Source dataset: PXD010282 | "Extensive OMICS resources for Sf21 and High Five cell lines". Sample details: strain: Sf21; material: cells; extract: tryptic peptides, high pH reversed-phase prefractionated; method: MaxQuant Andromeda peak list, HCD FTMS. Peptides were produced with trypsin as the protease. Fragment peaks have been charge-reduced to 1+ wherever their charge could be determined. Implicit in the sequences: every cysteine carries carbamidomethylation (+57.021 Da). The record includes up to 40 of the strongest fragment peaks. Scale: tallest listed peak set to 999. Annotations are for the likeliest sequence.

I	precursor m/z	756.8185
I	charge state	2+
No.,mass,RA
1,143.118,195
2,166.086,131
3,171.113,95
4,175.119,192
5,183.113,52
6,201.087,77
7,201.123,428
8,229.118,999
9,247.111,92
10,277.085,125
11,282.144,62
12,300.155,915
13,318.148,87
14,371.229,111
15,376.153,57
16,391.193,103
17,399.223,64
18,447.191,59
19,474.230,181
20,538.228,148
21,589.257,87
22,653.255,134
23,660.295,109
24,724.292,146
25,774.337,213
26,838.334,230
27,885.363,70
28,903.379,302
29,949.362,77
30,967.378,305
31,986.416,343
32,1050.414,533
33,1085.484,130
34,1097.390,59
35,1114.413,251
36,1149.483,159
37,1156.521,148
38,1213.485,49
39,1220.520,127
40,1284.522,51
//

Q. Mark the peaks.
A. b2 = 229.118; b3 = 300.155; y9-CH4SO = 1050.414; a2 = 201.123; y8 = 967.378; y8-CH4SO = 903.379; y9 = 1114.413; y7 = 838.334; y7-CH4SO = 774.337; int(AV-CO) = 143.118; y1 = 175.119; y4-CH4SO = 474.230; y10-CH4SO = 1149.483; y4 = 538.228; y6 = 724.292; y5 = 653.255; y11-CH4SO = 1220.520; int(M[Oxidation]E) = 277.085; a4 = 371.229; y6-CH4SO = 660.295; y3 = 391.193; int(AV) = 171.113; int(VM[Oxidation]) = 247.111; y5-CH4SO = 589.257; int(AVM[Oxidation]) = 318.148; int(EA) = 201.087; y8-H2O = 949.362; b4 = 399.223; b3-H2O = 282.144; y9-NH3 = 1097.390; int(EAVM[Oxidation]) = 447.191; int(VM[Oxidation]E) = 376.153; y11 = 1284.522; y10 = 1213.485

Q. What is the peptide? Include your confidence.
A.
* VEAVM[Oxidation]ENADM[Oxidation]SER (0.99)

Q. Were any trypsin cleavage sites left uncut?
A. There are none.